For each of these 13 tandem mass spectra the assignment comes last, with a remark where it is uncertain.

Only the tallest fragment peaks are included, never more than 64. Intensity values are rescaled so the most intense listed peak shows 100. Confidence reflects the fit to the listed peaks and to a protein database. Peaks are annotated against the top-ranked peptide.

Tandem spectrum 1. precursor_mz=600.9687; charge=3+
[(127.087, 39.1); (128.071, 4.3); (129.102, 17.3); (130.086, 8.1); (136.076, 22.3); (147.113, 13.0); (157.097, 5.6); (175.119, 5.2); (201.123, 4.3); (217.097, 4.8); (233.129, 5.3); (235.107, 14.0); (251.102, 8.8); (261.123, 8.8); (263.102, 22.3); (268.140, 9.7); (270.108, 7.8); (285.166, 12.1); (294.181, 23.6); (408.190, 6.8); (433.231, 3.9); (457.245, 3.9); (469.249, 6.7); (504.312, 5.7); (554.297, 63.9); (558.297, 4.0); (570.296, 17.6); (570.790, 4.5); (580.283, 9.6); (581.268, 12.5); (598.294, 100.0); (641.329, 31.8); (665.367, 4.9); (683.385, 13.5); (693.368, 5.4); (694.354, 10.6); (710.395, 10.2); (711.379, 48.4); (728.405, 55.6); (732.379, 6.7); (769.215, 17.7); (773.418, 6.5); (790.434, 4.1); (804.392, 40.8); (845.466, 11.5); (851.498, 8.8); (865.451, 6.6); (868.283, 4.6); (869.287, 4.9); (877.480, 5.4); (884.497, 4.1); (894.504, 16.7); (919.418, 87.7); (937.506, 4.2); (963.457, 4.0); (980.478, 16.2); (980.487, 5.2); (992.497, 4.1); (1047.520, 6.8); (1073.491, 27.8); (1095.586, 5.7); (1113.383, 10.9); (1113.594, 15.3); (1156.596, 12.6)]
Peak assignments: 129.102 y1-H2O, 130.086 y1-NH3, 136.076 Y immonium, 147.113 y1, 233.129 internal PY-CO, 251.102 internal YS, 261.123 internal PY, 268.140 b2-NH3, 285.166 b2, 294.181 y2, 408.190 internal PYF, 433.231 b7-NH3++, 457.245 y3, 469.249 b4, 554.297 y4, 570.296 a5, 580.283 b5-H2O, 581.268 b5-NH3, 598.294 b5, 641.329 y5, 683.385 a6, 693.368 b6-H2O, 694.354 b6-NH3, 711.379 b6, 804.392 y6, 865.451 b7-NH3, 919.418 y7, 980.478 b8-NH3, 1073.491 y8-NH3
Top candidate: QRPSEIK(+43.01)DYSPYFK (prob. 90%)
PTMs: carbamylation on K7 | Molecular formula: C82H121N21O25

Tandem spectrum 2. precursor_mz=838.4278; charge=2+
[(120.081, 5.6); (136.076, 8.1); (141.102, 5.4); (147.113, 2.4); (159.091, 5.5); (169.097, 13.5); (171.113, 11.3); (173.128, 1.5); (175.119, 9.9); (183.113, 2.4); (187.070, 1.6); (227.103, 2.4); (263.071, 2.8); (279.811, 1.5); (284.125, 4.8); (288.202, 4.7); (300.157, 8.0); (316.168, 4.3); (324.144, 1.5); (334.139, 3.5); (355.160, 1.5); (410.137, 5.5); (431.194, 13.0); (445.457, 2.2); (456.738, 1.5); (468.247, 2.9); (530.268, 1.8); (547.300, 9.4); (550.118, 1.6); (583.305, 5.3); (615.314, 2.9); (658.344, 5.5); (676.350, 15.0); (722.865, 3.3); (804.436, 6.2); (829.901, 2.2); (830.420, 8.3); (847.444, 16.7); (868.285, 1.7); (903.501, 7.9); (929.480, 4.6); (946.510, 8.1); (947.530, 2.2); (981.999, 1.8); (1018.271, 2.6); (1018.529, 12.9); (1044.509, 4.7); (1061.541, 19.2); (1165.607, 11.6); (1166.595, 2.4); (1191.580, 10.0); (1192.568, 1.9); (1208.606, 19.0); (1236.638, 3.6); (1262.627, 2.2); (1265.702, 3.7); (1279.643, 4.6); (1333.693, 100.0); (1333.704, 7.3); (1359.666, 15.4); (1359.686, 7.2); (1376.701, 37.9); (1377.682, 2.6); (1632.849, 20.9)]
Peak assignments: 120.081 F immonium, 141.102 internal PA-CO, 169.097 internal PA, 171.113 b2, 175.119 y1, 187.070 internal GE, 227.103 internal EP, 284.125 internal GEP, 288.202 y2, 300.157 b3, 316.168 internal PAF, 334.139 internal AFD, 355.160 internal GEPA, 431.194 internal PAFD, 468.247 b5, 530.268 y4-NH3, 547.300 y4, 615.314 b6, 658.344 y5-H2O, 676.350 y5, 829.901 precursor-NH3++, 830.420 y6-NH3, 847.444 y6, 929.480 y7-NH3, 946.510 y7, 1044.509 y8-NH3, 1061.541 y8, 1191.580 y9-NH3, 1208.606 y9, 1262.627 y10-NH3, 1279.643 y10, 1359.666 y11-NH3, 1376.701 y11
Top candidate: LGEPAFDVK(+43.01)EC(+57.02)VLR (prob. 90%)
PTMs: carbamylation on K9 and carbamidomethylation on C11 | Molecular formula: C73H118N20O23S

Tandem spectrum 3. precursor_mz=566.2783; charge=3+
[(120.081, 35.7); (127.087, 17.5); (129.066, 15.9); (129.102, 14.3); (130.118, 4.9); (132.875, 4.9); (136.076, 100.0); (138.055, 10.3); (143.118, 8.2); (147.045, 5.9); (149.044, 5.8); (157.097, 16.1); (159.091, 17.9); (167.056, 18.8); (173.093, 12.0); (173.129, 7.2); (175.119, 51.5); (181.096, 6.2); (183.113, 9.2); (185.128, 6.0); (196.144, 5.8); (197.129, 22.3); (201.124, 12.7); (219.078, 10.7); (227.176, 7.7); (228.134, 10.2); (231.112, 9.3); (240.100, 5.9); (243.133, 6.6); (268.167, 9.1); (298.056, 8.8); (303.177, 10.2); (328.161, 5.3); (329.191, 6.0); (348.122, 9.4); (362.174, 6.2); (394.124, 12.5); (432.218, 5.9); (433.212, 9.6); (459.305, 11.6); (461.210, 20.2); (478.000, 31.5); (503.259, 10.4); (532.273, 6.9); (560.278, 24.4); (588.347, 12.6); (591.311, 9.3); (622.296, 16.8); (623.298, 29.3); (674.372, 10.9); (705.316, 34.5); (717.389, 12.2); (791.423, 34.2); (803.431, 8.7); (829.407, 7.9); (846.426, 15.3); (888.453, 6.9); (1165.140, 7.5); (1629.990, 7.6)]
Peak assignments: 136.076 Y immonium, 175.119 y1, 219.078 b2, 329.191 y2-NH3, 348.122 b3, 433.212 a4, 459.305 y3, 461.210 b4, 560.278 b5, 588.347 y4, 705.316 b6-H2O, 717.389 y5, 829.407 y6-NH3, 846.426 y6
Top candidate: AM(+15.99)EIVYQEEELK(+43.01)R (prob. 90%)
PTMs: oxidation on M2 and carbamylation on K12 | Molecular formula: C72H117N19O26S

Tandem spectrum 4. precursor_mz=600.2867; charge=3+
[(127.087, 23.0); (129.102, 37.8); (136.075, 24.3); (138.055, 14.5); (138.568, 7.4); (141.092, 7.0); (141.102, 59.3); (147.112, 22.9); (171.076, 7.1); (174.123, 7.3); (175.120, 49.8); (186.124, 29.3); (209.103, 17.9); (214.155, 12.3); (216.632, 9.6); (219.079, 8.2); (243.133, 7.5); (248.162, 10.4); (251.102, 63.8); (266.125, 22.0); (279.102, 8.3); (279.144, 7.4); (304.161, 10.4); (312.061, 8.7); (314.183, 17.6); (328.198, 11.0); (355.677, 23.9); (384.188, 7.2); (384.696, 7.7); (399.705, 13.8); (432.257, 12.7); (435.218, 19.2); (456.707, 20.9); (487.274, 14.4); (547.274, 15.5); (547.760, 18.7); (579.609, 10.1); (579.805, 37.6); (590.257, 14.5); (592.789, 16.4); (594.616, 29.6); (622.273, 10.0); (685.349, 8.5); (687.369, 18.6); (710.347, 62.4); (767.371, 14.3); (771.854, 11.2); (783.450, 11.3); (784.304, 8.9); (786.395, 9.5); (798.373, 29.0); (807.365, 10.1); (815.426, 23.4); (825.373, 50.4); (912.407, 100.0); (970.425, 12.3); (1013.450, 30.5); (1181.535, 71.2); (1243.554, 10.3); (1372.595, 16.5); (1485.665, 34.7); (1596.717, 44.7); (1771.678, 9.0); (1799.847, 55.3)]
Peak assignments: 129.102 y1-H2O, 136.075 Y immonium, 147.112 y1, 186.124 b1, 216.632 y3++, 243.133 internal IE, 314.183 b2, 355.677 y5++, 384.696 b6-H2O++, 432.257 y3, 435.218 b7-H2O++, 456.707 y7++, 547.274 y4, 594.616 precursor-NH3+++, 622.273 y10++, 685.349 b5, 710.347 y5, 786.395 b6, 798.373 y13-H2O++, 807.365 y13++, 825.373 y6, 912.407 y7, 1013.450 y8, 1243.554 y10, 1372.595 y11, 1485.665 y12, 1596.717 y13-NH3
Top candidate: (+57.02)-KQIEETTSDYDREK (prob. 65%); or K(+57.02)QIEETTSDYDREK (prob. 25%)

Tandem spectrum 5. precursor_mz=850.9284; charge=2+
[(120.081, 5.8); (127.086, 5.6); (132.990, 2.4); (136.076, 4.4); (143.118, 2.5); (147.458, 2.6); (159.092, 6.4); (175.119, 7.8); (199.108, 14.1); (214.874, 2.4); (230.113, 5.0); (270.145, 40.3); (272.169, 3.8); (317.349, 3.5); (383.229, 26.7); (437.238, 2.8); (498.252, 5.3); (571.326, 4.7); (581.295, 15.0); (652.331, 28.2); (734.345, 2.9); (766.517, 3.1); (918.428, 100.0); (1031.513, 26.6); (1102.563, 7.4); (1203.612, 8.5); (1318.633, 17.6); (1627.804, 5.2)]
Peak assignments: 120.081 F immonium, 175.119 y1, 199.108 b2, 270.145 b3, 272.169 y2, 383.229 b4, 498.252 b5, 581.295 b6-H2O, 652.331 b7-H2O, 734.345 y6, 918.428 y8, 1031.513 y9, 1102.563 y10, 1203.612 y11, 1318.633 y12
Top candidate: (+27.99)-GLAIDTALPSGEEFPR (prob. 90%)
PTMs: formylation on the N-terminus | Molecular formula: C75H117N19O26

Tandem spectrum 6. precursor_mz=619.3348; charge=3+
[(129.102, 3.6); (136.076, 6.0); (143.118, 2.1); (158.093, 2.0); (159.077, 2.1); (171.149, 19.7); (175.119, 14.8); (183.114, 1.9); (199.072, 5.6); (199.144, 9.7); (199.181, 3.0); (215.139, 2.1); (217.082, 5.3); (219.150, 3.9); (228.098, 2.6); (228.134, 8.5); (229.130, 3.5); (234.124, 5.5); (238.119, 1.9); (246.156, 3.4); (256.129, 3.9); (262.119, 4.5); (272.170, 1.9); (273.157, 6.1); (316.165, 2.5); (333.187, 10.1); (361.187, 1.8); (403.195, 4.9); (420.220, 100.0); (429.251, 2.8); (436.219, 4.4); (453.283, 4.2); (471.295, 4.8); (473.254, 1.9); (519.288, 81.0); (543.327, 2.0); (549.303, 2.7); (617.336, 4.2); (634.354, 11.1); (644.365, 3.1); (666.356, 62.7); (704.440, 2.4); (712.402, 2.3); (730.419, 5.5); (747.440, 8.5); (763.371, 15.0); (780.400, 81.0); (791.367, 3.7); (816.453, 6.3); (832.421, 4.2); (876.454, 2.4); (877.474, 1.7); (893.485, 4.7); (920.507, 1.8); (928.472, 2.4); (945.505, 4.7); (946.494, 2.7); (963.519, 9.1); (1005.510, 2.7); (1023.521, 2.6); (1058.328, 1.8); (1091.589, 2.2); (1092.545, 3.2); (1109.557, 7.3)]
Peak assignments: 136.076 Y immonium, 158.093 y1-NH3, 159.077 internal SA, 171.149 a2, 175.119 y1, 199.072 internal SE-H2O, 199.144 b2, 217.082 internal SE, 228.134 internal IN, 229.130 y2-NH3, 234.124 internal NF-CO, 246.156 y2, 262.119 internal NF, 273.157 internal TK(+43.01), 316.165 y3-NH3, 333.187 y3, 361.187 internal NFV, 403.195 y4-NH3, 420.220 y4, 436.219 internal TK(+43.01)Y, 453.283 b4-H2O, 471.295 b4, 473.254 b8-H2O++, 519.288 y5, 549.303 internal TK(+43.01)YI, 634.354 b5, 666.356 y6, 730.419 b6-NH3, 747.440 b6, 763.371 y7-NH3, 780.400 y7, 816.453 b7-H2O, 876.454 y8-NH3, 893.485 y8, 945.505 b8-H2O, 946.494 b8-NH3, 963.519 b8, 1109.557 y10
Top candidate: VVTK(+43.01)YISEINFVSSAR (prob. 90%)
PTMs: carbamylation on K4 | Molecular formula: C83H134N22O26

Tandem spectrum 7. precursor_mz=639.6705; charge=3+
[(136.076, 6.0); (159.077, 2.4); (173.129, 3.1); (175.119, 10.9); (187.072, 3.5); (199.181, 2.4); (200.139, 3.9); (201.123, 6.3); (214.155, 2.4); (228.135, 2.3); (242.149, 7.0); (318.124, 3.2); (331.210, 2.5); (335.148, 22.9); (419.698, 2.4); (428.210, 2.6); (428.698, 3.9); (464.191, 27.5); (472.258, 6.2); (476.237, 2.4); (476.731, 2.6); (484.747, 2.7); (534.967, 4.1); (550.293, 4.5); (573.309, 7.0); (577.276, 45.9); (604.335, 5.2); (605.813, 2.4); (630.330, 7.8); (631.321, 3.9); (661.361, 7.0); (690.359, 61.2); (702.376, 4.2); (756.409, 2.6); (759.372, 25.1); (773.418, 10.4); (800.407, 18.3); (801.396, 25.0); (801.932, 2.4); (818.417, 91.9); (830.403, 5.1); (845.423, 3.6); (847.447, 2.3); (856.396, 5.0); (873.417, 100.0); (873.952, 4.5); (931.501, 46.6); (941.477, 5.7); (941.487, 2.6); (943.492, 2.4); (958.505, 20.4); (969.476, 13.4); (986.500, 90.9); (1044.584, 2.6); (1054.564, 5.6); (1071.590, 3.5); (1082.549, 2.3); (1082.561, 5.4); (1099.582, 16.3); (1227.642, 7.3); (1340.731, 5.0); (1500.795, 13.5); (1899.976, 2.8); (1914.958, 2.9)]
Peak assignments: 159.077 internal TG, 175.119 y1, 187.072 internal GE, 200.139 internal NL-CO, 214.155 internal LQ-CO, 228.135 internal NL, 242.149 internal LQ, 318.124 y2-NH3, 335.148 y2, 428.210 b8-H2O++, 428.698 b8-NH3++, 464.191 y3, 472.258 b4, 484.747 b9-H2O++, 550.293 b10++, 573.309 b5, 577.276 y4, 605.813 b11-NH3++, 630.330 b6, 690.359 y5, 759.372 b7, 800.407 y6-H2O, 801.396 y6-NH3, 818.417 y6, 845.423 a8, 856.396 b8-NH3, 873.417 b8, 931.501 y7, 958.505 a9, 969.476 b9-NH3, 986.500 b9, 1044.584 y8, 1071.590 a10, 1082.561 b10-NH3, 1099.582 b10, 1227.642 b11, 1340.731 b12
Top candidate: RK(+43.01)GSTGENLLQLLEC(+57.02)R (prob. 90%)
PTMs: carbamylation on K2 and carbamidomethylation on C15 | Molecular formula: C78H137N27O27S

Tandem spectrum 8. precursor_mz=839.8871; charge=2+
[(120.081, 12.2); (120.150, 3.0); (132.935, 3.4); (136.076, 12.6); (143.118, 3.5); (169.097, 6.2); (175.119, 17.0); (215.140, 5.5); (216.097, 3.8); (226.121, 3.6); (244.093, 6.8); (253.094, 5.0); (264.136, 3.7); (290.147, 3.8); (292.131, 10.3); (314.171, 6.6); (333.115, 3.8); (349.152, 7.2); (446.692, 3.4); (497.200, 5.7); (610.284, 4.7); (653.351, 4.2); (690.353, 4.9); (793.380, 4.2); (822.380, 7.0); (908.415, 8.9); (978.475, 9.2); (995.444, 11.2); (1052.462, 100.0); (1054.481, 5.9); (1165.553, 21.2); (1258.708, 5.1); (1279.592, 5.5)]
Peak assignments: 120.081 F immonium, 175.119 y1, 216.097 internal DQ-CO, 244.093 internal DQ, 290.147 y2, 497.200 b5-NH3, 610.284 b6-NH3, 793.380 y6, 908.415 y7, 995.444 y8, 1052.462 y9, 1165.553 y10, 1279.592 y11
Top candidate: VGDQNLGSS(+27.99)LNFEDR (prob. 85%)
PTMs: formylation on S9 | Molecular formula: C69H107N21O28

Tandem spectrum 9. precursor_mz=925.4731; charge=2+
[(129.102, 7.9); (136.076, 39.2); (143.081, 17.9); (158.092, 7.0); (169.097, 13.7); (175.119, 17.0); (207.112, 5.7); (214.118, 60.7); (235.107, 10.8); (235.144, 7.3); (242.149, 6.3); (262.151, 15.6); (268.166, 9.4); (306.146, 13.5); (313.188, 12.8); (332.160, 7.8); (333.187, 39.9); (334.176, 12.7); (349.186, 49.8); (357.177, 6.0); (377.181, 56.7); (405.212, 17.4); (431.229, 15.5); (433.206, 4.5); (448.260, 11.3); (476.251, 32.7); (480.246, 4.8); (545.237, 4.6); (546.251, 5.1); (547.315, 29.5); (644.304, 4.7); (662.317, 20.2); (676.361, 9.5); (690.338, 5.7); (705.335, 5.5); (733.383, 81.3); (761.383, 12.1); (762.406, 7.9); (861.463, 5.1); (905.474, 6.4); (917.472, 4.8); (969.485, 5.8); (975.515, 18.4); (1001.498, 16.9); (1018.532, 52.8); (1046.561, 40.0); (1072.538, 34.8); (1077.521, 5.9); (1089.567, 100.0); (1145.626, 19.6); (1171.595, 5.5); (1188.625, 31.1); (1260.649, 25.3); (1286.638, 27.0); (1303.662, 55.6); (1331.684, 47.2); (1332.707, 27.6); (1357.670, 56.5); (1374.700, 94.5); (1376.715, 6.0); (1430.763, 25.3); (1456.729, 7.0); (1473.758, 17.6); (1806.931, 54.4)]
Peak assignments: 136.076 Y immonium, 143.081 b2, 158.092 y1-NH3, 175.119 y1, 207.112 internal AY-CO, 214.118 b3, 235.107 internal AY, 262.151 y2, 306.146 internal AAY, 333.187 y3, 334.176 internal AYV, 349.186 a4, 357.177 internal ADVA, 377.181 b4, 405.212 internal AAYV, 476.251 b5, 547.315 y5, 644.304 b7-H2O, 662.317 b7, 676.361 y6, 733.383 y7, 761.383 b8, 1001.498 y9-NH3, 1018.532 y9, 1072.538 y10-NH3, 1089.567 y10, 1171.595 y11-NH3, 1188.625 y11, 1286.638 y12-NH3, 1303.662 y12, 1357.670 y13-NH3, 1374.700 y13, 1456.729 y14-NH3, 1473.758 y14
Top candidate: AAAYVADVANK(+43.01)GETIASR (prob. 90%)
PTMs: carbamylation on K11 | Molecular formula: C78H128N24O28

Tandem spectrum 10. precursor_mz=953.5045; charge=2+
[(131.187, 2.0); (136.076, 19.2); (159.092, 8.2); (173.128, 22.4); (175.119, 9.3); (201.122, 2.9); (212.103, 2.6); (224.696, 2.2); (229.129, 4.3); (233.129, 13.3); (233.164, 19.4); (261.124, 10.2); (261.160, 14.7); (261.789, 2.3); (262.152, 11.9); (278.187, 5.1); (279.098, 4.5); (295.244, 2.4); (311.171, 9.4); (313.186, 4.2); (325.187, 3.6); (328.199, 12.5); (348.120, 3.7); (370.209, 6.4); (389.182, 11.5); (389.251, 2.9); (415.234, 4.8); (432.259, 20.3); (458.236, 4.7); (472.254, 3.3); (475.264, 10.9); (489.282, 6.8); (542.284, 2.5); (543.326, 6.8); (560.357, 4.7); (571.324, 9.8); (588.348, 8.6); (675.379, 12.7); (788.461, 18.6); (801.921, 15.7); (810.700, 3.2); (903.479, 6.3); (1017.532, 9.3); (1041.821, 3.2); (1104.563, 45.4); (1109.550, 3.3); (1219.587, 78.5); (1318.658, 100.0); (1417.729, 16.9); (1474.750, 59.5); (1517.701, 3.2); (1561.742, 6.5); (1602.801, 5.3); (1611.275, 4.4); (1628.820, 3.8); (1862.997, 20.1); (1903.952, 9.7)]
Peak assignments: 173.128 internal LS-CO, 175.119 y1, 201.122 internal LS, 229.129 internal K(+43.01)G, 233.164 a2, 261.160 b2, 262.152 y2, 328.199 internal K(+43.01)GV, 415.234 b3-NH3, 432.259 b3, 458.236 y4-NH3, 472.254 b4-NH3, 475.264 y4, 489.282 b4, 560.357 a5, 571.324 b5-NH3, 588.348 b5, 675.379 y6, 788.461 y7, 903.479 y8, 1017.532 y9, 1104.563 y10, 1219.587 y11, 1318.658 b12, 1417.729 y13, 1474.750 y14, 1628.820 y15-NH3
Top candidate: FIK(+43.01)GVVDSNDLSLNVSR (prob. 90%)
PTMs: carbamylation on K3 | Molecular formula: C82H136N24O28

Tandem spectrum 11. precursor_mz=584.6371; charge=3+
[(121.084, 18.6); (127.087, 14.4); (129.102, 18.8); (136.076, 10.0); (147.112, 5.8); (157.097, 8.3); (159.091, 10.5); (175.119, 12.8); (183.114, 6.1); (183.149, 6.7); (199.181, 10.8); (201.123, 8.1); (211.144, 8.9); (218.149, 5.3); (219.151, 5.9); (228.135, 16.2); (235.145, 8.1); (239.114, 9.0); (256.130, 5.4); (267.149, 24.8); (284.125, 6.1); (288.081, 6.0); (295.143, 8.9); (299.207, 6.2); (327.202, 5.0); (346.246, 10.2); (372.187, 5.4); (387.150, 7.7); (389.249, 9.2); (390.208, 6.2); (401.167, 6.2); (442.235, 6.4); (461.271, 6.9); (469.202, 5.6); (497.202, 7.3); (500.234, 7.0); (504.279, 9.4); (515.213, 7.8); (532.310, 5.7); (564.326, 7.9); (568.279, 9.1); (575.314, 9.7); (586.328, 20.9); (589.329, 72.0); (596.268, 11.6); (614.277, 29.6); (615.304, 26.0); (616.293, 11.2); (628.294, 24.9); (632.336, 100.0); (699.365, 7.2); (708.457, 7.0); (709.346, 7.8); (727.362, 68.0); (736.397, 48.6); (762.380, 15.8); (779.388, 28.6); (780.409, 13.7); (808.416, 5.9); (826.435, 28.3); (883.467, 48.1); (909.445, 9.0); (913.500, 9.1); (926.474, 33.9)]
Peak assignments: 129.102 a2, 147.112 y1, 157.097 b2, 201.123 y2-NH3, 218.149 y2, 228.135 b3, 267.149 internal FF-CO, 288.081 internal DGD, 295.143 internal FF, 299.207 a4, 327.202 b4, 387.150 internal VDGD, 389.249 y3, 390.208 y7++, 401.167 internal DGDI, 442.235 b5, 504.279 y4, 575.314 y5, 596.268 b7-H2O, 614.277 b7, 615.304 y6-NH3, 632.336 y6, 699.365 a8, 709.346 b8-H2O, 727.362 b8, 762.380 y7-NH3, 808.416 b9-H2O, 826.435 b9, 909.445 y8-NH3, 926.474 y8
Top candidate: VGAVDGDIVFFGADK(+43.01)AK (prob. 90%)
PTMs: carbamylation on K15 | Molecular formula: C79H122N20O25

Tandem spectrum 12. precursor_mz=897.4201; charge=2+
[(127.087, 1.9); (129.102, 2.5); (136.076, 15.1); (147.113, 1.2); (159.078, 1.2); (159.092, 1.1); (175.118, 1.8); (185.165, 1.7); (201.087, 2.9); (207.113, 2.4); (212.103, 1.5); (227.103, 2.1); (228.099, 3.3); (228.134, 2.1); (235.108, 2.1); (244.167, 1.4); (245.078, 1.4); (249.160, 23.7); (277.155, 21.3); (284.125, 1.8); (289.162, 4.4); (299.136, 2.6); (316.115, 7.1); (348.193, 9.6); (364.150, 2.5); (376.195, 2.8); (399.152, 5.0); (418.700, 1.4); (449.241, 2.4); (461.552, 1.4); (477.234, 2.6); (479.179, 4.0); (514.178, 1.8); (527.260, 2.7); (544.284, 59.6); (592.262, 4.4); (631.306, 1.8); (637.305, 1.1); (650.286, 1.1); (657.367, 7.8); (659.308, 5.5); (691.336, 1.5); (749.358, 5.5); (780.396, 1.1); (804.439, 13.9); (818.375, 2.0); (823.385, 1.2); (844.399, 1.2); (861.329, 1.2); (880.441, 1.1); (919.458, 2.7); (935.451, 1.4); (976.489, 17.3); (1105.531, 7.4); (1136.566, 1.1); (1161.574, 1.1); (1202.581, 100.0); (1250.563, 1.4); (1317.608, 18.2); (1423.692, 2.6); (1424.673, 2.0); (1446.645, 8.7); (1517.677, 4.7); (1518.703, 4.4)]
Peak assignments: none
Top candidate: unidentified

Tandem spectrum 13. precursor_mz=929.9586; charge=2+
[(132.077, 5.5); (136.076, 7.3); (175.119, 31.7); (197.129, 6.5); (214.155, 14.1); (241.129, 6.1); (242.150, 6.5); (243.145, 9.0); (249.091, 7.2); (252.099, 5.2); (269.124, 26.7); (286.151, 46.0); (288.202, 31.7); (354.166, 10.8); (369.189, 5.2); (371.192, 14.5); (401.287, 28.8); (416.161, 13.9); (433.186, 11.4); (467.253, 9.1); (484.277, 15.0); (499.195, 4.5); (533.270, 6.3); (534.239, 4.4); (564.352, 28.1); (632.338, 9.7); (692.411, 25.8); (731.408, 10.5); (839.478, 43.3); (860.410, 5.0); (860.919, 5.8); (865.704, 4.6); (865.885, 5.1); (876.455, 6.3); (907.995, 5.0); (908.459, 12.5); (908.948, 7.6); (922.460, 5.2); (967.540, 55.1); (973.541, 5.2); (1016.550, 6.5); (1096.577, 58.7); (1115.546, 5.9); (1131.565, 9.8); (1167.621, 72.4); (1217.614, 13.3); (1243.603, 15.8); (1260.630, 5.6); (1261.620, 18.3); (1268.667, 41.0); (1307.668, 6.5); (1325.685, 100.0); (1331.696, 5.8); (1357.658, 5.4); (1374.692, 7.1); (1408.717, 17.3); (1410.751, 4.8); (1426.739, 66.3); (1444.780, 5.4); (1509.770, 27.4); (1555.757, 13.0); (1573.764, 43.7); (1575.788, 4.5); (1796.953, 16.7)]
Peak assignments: 136.076 Y immonium, 175.119 y1, 249.091 internal M(+15.99)T, 269.124 b2-NH3, 286.151 b2, 288.202 y2, 369.189 b3-CH4SO, 401.287 y3, 416.161 b3-NH3, 433.186 b3, 484.277 y7++, 534.239 b4, 564.352 y4, 692.411 y5, 839.478 y6, 967.540 y7, 1096.577 y8, 1167.621 y9, 1268.667 y10, 1307.668 y11-H2O, 1325.685 y11, 1408.717 y12-H2O, 1426.739 y12, 1509.770 y13-CH4SO, 1555.757 y13-H2O, 1573.764 y13
Top candidate: NK(+43.01)M(+15.99)TGTAEQFQYILR (prob. 90%)
PTMs: carbamylation on K2 and oxidation on M3 | Molecular formula: C80H127N23O26S

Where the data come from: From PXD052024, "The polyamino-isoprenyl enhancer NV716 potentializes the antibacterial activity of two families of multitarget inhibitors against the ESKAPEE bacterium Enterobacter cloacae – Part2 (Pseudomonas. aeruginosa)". Sample origin: Pseudomonas aeruginosa BWHPSA046. The protease here was trypsin. The measurements were made on Q Exactive Plus. Multiply charged fragments may be listed at their singly charged m/z, since the data were charge-deconvoluted.